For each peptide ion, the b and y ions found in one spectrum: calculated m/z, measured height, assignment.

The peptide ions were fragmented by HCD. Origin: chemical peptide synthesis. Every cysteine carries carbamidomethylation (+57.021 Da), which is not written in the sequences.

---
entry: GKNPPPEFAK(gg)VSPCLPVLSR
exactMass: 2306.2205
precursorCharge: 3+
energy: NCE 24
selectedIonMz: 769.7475
mzs: [186.124,300.167,397.219,471.266,494.272,514.781,571.356,590.809,640.343,683.859,685.385,720.367,720.903,732.386,844.471,867.436,868.943,907.485,938.473,941.524,956.011,1004.538,1023.546,1028.556,1061.559,1127.624,1180.611,1279.679,1366.711]
intensities: [3501,2600,400,2000,400,900,1500,700,1700,2300,400,300,300,300,300,300,600,800,500,4800,2800,10000,400,3401,1801,1300,300,400,400]
ann: ["b2","b3","b4","y8 2+","b5","y9 2+","y5","b10 2+","b11 2+","b12 2+","y11 2+","b7","y12 2+","b13 2+","y7","b8","b15 2+","y15 2+","b9","y8","y16 2+","y17 2+","b18 2+","y9","y18 2+","y10","b10","b11","b12"]

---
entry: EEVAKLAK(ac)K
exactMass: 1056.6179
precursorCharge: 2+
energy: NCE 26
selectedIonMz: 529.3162
mzs: [147.113,259.092,315.221,317.218,350.739,358.161,388.255,400.274,429.198,464.795,501.340,557.293,629.434,670.377,700.472,741.414,799.540,911.520,928.583]
intensities: [3201,7998,800,2300,1500,2600,3999,9199,1100,3799,6201,300,5400,1100,10000,1000,6602,1801,400]
ann: ["y1","b2","y5 2+","y2","y6 2+","b3","y3","y7 2+","b4","y8 2+","y4","b5","y5","b6","y6","b7","y7","b8","y8"]

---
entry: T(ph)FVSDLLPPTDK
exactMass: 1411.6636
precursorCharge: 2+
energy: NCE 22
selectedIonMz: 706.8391
mzs: [147.113,262.140,329.090,428.158,460.240,542.798,557.293,670.377,743.301,783.461,856.385,898.488,985.520,1084.589,1231.657]
intensities: [100,100,300,1200,300,200,10000,1400,300,600,600,600,2900,700,200]
ann: ["y1","y2","b2","b3","y4","y10 2+","y5","y6","b6","y7","b7","y8","y9","y10","y11"]

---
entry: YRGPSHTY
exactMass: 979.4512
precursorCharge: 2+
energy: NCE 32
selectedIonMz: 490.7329
mzs: [182.081,283.129,320.172,349.672,377.193,400.196,409.201,420.188,561.278,698.337]
intensities: [2500,4399,600,5498,3301,10000,3601,600,3000,7002]
ann: ["y1","y2","b2","b6 2+","b3","b7 2+","y7 2+","y3","b5","b6"]

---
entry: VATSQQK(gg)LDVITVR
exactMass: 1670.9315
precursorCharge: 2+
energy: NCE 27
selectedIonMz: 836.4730
mzs: [171.113,175.119,375.235,488.319,587.388,615.310,700.896,702.414,751.420,786.939,815.499,857.448,970.532,1057.636,1085.559,1185.695,1297.711,1313.754,1400.786]
intensities: [1400,5000,8301,5898,2600,1700,5200,5601,9600,3799,10000,2400,1700,6401,2400,7998,3999,2400,3501]
ann: ["b2","y1","y3","y4","y5","b6","y11 2+","y6","y12 2+","y13 2+","y7","b7","b8","y8","b9","y9","b11","y10","y11"]

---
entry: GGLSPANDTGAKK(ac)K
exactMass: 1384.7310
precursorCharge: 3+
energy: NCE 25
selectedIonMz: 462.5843
mzs: [115.050,228.134,315.166,317.218,337.713,452.248,487.767,536.293,573.372,579.809,636.351,674.420,789.446,903.489,974.527]
intensities: [100,1000,1300,100,600,300,600,10000,200,6099,300,300,200,300,100]
ann: ["b2","b3","b4","y2","y6 2+","y8 2+","y9 2+","y10 2+","y5","y11 2+","y12 2+","y6","y7","y8","y9"]

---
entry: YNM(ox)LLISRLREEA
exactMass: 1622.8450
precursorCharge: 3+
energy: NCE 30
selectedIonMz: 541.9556
mzs: [278.114,425.149,430.733,487.275,543.817,600.359,638.863,673.877,730.898]
intensities: [2300,900,900,3201,6499,7402,300,9800,10000]
ann: ["b2","b3","y7 2+","y8 2+","y9 2+","y10 2+","b10 2+","y11 2+","y12 2+"]

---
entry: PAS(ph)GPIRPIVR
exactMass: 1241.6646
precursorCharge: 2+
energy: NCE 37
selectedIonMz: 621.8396
mzs: [169.097,175.119,274.187,425.785,454.295,484.324,850.562]
intensities: [1100,10000,500,800,4900,4700,200]
ann: ["b2","y1","y2","y7 2+","y8 2+","y4","y7"]

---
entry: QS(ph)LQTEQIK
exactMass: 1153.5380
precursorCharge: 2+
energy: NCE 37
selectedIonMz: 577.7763
mzs: [147.113,260.197,296.064,388.255,517.298,618.346,746.404,859.488]
intensities: [7500,4600,700,2700,3401,10000,3101,800]
ann: ["y1","y2","b2","y3","y4","y5","y6","y7"]

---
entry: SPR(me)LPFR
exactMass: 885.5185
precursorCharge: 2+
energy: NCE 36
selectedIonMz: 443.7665
mzs: [175.119,185.092,234.650,283.176,322.187,355.209,356.711,400.250,419.240,468.293,532.324,712.414]
intensities: [10000,1200,1100,1200,300,1899,200,1200,8398,3999,8101,2000]
ann: ["y1","b2","b4 2+","b5 2+","y2","b3","b6 2+","y6 2+","y3","b4","y4","b6"]

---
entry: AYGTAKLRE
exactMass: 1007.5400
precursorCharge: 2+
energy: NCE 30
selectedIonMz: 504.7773
mzs: [235.108,292.129,359.216,387.727,417.246,431.251,469.259,545.341,616.378,717.425,774.447,937.510]
intensities: [1700,700,1000,5698,1600,800,5601,1700,2700,1100,10000,500]
ann: ["b2","b3","y6 2+","y7 2+","y3","b8 2+","y8 2+","y4","y5","y6","y7","y8"]

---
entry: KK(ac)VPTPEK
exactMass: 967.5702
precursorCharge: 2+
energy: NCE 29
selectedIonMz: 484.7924
mzs: [147.113,276.155,298.692,299.208,373.208,398.276,420.745,474.256,495.329,571.309,596.377,670.377,693.429,822.472,840.483]
intensities: [5601,1300,200,3101,10000,6001,200,800,400,8198,6001,6499,100,3501,5601]
ann: ["y1","y2","b5 2+","b2","y3","b3","y7 2+","y4","b4","y5","b5","y6","b6","b7","y7"]

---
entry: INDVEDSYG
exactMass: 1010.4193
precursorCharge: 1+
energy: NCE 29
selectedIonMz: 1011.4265
mzs: [228.134,239.103,326.135,343.161,441.162,442.230,570.204,571.272,669.273,686.299,773.331,936.395]
intensities: [1801,500,800,10000,600,2400,500,1200,300,1100,1000,400]
ann: ["b2","y2","y3","b3","y4","b4","y5","b5","y6","b6","b7","b8"]